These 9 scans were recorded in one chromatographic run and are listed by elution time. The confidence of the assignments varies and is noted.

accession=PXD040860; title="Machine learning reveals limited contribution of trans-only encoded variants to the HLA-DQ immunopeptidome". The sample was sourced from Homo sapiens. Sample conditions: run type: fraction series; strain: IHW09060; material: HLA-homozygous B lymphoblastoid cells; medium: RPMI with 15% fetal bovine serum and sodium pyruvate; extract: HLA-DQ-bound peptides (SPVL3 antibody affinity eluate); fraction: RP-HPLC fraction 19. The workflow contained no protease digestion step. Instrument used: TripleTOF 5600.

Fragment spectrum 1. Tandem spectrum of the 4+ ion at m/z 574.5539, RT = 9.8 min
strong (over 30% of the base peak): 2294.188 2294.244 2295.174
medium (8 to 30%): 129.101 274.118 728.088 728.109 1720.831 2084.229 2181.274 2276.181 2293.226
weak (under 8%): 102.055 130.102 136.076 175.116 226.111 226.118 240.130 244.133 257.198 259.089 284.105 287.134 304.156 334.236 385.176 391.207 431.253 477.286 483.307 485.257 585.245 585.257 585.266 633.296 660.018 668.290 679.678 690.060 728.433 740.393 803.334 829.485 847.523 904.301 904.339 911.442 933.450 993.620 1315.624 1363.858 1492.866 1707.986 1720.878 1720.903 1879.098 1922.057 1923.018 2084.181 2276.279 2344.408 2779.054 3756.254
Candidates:
1. [+42.0106]-SDKPDM[+15.9949]AEIEKFDKSKLKK, probable, 90%
Mods: acetylation on the N-terminus and oxidation on M6; Elemental formula: C100H167N25O34S; Error: +1.6 ppm; Intensity explained: 13%; From protein: Thymosin beta-4 (TMSB4X, P62328); Residues: 2-20
Annotation:
m/z 102.055: a1
m/z 129.101: y1-18
m/z 130.102: y3^3+
m/z 257.198: y2-18
m/z 585.257: b5
m/z 668.290: b6-64
m/z 803.334: b7
m/z 829.485: y7-17
m/z 993.620: y8
m/z 1363.858: y11
m/z 1492.866: y12
m/z 1923.018: y16

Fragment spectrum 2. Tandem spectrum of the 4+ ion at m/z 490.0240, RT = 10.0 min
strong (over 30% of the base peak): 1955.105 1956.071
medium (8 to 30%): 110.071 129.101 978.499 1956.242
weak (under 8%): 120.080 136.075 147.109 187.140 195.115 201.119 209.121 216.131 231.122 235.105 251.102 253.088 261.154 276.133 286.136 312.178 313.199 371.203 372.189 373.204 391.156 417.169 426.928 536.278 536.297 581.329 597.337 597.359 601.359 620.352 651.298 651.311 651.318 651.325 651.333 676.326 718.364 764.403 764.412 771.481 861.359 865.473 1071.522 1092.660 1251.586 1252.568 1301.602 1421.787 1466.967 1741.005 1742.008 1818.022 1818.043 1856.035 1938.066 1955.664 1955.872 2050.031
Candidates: unidentified

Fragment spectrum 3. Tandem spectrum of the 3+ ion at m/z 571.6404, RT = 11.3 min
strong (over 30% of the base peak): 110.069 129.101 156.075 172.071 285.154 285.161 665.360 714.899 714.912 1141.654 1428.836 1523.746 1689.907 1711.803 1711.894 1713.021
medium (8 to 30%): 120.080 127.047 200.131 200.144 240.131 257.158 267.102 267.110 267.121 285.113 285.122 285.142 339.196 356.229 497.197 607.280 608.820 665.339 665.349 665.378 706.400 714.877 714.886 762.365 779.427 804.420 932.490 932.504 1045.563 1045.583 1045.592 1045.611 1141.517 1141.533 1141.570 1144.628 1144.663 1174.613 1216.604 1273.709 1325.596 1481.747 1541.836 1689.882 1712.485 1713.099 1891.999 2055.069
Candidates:
1. GNLVIKQRFSGIDEH, probable, 90%
Mods: none; Elemental formula: C75H121N23O23; Error: -0.7 ppm; Intensity explained: 30%; From protein: Nidogen-1 (NID1, P14543); Residues: 529-543
Annotation:
m/z 110.069: H immonium
m/z 120.080: F immonium
m/z 156.075: y1
m/z 172.071: b2
m/z 257.158: a3
m/z 267.110: y2-18
m/z 285.122: y2
m/z 285.154: b3
m/z 608.820: y10^2+
m/z 665.349: y11^2+
m/z 706.400: b13-17^2+
m/z 714.886: y12^2+
m/z 714.899: b13^2+
m/z 779.427: b14^2+
m/z 1216.604: y10
m/z 1428.836: b13
m/z 1541.836: y13

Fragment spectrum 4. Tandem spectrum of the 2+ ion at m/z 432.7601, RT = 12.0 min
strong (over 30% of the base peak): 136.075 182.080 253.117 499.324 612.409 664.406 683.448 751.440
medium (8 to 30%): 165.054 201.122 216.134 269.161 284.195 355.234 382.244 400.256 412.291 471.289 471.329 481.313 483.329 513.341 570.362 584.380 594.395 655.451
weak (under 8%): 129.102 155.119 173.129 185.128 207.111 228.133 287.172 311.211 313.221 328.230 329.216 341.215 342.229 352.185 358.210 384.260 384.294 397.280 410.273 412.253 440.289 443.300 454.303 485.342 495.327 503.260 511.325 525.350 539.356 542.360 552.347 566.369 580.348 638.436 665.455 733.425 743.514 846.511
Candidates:
1. ISKALVAY, confident, 99%
Mods: none; Elemental formula: C41H69N9O11; Error: -6.9 ppm; Intensity explained: 70%; From protein: Small ribosomal subunit protein uS9 (RPS16, P62249); Residues: 88-95
Annotation:
m/z 136.075: Y immonium
m/z 173.129: a2
m/z 182.080: y1
m/z 185.128: internal AL
m/z 201.122: b2
m/z 216.134: internal SK
m/z 253.117: y2
m/z 269.161: internal SKA-18
m/z 284.195: internal ALV
m/z 287.172: internal SKA
m/z 311.211: b3-18
m/z 313.221: internal KAL
m/z 329.216: b3
m/z 342.229: b7^2+
m/z 352.185: y3
m/z 355.234: internal ALVA
m/z 382.244: b4-18
m/z 400.256: b4
m/z 412.291: internal KALV
m/z 485.342: a5
m/z 495.327: b5-18
m/z 513.341: b5
m/z 594.395: b6-18
m/z 612.409: b6
m/z 655.451: a7
m/z 664.406: y6
m/z 665.455: b7-18
m/z 683.448: b7
m/z 733.425: y7-18
m/z 751.440: y7

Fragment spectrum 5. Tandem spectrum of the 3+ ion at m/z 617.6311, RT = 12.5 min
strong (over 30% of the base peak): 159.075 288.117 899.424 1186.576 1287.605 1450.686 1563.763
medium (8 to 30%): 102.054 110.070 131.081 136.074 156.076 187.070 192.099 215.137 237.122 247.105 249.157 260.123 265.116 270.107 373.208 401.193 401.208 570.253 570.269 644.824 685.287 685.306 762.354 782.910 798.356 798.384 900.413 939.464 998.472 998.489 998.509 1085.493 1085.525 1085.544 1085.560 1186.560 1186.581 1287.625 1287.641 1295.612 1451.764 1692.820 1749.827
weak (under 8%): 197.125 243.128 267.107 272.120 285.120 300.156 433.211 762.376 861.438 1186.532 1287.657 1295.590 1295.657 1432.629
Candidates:
1. TGEIYTTSVTLDREEH, confident, 99%
Mods: none; Elemental formula: C78H123N21O31; Error: +1.1 ppm; Intensity explained: 68%; From protein: Desmoglein-2 (DSG2, Q14126); Residues: 217-232
Annotation:
m/z 102.054: E immonium
m/z 110.070: H immonium
m/z 131.081: a2
m/z 136.074: Y immonium
m/z 156.076: y1
m/z 159.075: b2
m/z 187.070: internal GE
m/z 197.125: internal TL-18
m/z 215.137: internal TL
m/z 237.122: internal YT-28
m/z 247.105: internal YT-18
m/z 260.123: a3
m/z 265.116: internal YT
m/z 267.107: y2-18
m/z 270.107: b3-18
m/z 285.120: y2
m/z 288.117: b3
m/z 300.156: internal GEI
m/z 373.208: a4
m/z 401.208: b4
m/z 570.269: y4
m/z 685.287: y5
m/z 798.384: y6
m/z 899.424: y7
m/z 900.413: y7 isotope
m/z 998.489: y8
m/z 1085.525: y9
m/z 1186.576: y10
m/z 1287.625: y11
m/z 1450.686: y12
m/z 1563.763: y13
m/z 1692.820: y14
m/z 1749.827: y15

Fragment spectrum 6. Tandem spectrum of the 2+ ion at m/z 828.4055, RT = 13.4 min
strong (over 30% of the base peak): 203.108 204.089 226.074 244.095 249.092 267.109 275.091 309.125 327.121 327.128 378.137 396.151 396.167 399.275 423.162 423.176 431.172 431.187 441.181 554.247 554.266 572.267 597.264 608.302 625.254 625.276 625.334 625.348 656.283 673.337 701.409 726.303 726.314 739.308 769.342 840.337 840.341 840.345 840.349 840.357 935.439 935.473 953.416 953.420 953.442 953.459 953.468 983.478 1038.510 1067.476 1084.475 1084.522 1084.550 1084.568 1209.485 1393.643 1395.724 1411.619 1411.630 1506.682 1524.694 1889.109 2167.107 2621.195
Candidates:
1. ENTNLTTQEHENII, probable, 90%
Mods: none; Elemental formula: C68H110N20O28; Error: +10.0 ppm; Intensity explained: 26%; From protein: C-Maf-inducing protein (CMIP, Q8IY22); Residues: 213-226
Annotation:
m/z 244.095: b2
m/z 327.128: b3-18
m/z 378.137: internal EHE-18
m/z 396.151: internal EHE
m/z 441.181: b4-18
m/z 554.266: b5-18
m/z 572.267: b5
m/z 608.302: y5-17
m/z 625.334: y5
m/z 656.283: b6-17
m/z 983.478: y8
m/z 1067.476: y9-17
m/z 1084.522: y9
m/z 1411.619: b12
m/z 1506.682: b13-18
m/z 1524.694: b13

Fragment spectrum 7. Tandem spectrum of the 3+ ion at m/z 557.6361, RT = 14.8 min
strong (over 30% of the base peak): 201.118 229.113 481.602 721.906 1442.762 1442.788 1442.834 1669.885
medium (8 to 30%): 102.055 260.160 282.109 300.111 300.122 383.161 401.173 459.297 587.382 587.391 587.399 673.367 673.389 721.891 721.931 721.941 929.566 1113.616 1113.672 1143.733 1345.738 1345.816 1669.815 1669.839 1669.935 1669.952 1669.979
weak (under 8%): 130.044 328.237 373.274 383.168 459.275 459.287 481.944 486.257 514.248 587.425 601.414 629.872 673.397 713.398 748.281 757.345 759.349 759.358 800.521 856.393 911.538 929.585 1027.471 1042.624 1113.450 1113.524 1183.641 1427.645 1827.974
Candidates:
1. VEPSDTIENVKAKIQ, confident, 99%
Mods: none; Elemental formula: C72H123N19O26; Error: -1.3 ppm; Intensity explained: 43%
Annotation:
m/z 102.055: E immonium
m/z 201.118: a2
m/z 229.113: b2
m/z 260.160: y2
m/z 282.109: internal PSD-18
m/z 300.122: internal PSD
m/z 328.237: internal KAK
m/z 401.173: internal PSDT
m/z 459.297: y4
m/z 481.602: y13^3+
m/z 481.944: y13^3+ isotope
m/z 514.248: internal PSDTI
m/z 587.391: y5
m/z 629.872: y11^2+
m/z 673.367: y12^2+
m/z 713.398: y13-17^2+
m/z 721.891: y13^2+
m/z 800.521: y7
m/z 911.538: y8-18
m/z 929.566: y8
m/z 1042.624: y9
m/z 1345.738: y12
m/z 1442.788: y13

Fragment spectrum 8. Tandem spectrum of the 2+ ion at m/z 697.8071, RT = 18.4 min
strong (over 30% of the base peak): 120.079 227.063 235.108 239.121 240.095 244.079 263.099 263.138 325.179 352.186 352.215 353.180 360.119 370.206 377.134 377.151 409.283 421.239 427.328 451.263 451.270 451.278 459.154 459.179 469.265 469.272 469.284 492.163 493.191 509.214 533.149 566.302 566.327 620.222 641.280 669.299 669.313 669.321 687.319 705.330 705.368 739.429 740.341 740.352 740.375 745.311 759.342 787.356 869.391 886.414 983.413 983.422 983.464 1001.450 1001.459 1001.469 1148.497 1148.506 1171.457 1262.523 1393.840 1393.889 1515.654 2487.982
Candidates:
1. QQLVDCAQDFNN, confident, 99%
Mods: none; Elemental formula: C57H87N17O22S; Error: +4.6 ppm; Intensity explained: 39%; From protein: Pro-cathepsin H (CTSH, P09668); Residues: 167-178
Annotation:
m/z 120.079: F immonium
m/z 239.121: b2-18
m/z 240.095: b2-17
m/z 352.186: b3-18
m/z 353.180: b3-17
m/z 370.206: b3
m/z 377.151: y3-17
m/z 451.263: b4-18
m/z 469.272: b4
m/z 492.163: y4-17
m/z 509.214: y4
m/z 566.302: b5-18
m/z 620.222: y5-17
m/z 669.299: b6-18
m/z 687.319: b6
m/z 740.341: b7-18
m/z 869.391: b8-17
m/z 886.414: b8
m/z 983.422: b9-18
m/z 1001.450: b9
m/z 1148.506: b10
m/z 1262.523: b11

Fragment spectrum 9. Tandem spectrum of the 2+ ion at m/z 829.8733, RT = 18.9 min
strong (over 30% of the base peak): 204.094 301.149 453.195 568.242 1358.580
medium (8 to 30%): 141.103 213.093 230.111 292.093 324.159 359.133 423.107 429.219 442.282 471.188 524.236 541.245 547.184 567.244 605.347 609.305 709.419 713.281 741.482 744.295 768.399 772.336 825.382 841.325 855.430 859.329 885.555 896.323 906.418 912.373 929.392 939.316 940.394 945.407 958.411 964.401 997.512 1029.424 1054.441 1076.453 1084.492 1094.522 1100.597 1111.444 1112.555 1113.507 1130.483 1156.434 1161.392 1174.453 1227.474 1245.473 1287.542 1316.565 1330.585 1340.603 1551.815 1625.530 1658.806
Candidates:
1. APPEEDCTSVTDLPNA, probable, 90%
Mods: none; Elemental formula: C68H107N17O29S; Error: +10.8 ppm; Intensity explained: 41%; From protein: CD44 antigen (CD44, P16070); Residues: 123-138
Annotation:
m/z 141.103: a2
m/z 204.094: y2
m/z 292.093: internal CTS
m/z 301.149: y3
m/z 324.159: internal PPE
m/z 453.195: internal PPEE
m/z 524.236: b5
m/z 912.373: b9-18
m/z 1029.424: b10
m/z 1130.483: b11
m/z 1227.474: b12-18
m/z 1245.473: b12
m/z 1330.585: a13
m/z 1340.603: b13-18
m/z 1358.580: b13